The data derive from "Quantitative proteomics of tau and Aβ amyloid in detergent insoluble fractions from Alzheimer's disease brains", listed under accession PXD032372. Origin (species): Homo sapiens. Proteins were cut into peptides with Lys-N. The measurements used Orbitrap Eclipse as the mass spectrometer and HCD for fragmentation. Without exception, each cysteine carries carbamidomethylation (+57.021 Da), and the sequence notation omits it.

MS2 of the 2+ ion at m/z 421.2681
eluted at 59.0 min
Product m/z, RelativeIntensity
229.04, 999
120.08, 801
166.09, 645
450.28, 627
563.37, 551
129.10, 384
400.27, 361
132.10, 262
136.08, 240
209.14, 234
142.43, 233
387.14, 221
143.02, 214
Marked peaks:
ion	m/z
immonium F	120.08
y1	166.09
b4	450.28
b5	563.37
Plausible peptides:
1) KAHLILF, high, 95%
Mods: none; Formula: C42H68N10O8; Theoretical neutral mass: 840.5222 Da; Explained intensity: 45%; Bonds covered: 3 of 6; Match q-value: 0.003; Protein match: Damage-control phosphatase ARMT1 (ARMT1, Q9H993)